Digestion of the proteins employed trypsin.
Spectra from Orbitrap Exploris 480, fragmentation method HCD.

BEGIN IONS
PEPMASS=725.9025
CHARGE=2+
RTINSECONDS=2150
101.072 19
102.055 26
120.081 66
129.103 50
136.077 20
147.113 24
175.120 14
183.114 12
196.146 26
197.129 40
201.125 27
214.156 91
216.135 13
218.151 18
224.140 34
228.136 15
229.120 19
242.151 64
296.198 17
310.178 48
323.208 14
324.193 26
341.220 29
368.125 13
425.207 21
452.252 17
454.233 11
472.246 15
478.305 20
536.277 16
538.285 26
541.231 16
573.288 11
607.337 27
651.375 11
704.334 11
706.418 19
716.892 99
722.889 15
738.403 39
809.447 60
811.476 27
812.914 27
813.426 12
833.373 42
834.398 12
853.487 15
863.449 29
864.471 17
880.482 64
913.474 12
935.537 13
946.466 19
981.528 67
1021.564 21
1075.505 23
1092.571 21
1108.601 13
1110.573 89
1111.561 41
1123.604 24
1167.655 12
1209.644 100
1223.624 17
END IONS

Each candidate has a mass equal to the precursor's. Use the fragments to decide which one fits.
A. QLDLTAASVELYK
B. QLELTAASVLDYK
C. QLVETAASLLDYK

C = QLVETAASLLDYK.

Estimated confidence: probable, 90%
Fragment matches: 101.072: a1 | 102.055: Imm-E | 129.103: y1-H2O | 136.077: Imm-Y | 147.113: y1 | 183.114: internal-SL-H2O | 201.125: internal-SL | 214.156: a2 | 224.140: b2-H2O | 229.120: internal-VE | 242.151: b2 | 310.178: y2 | 323.208: b3-H2O | 324.193: b3-NH3 | 341.220: b3 | 425.207: y3 | 452.252: b4-H2O | 538.285: y4 | 651.375: y5 | 716.892: parent-H2O++ | 738.403: y6 | 809.447: y7 | 863.449: y8-NH3 | 880.482: y8 | 981.528: y9 | 1092.571: y10-H2O | 1110.573: y10 | 1123.604: b11-H2O | 1209.644: y11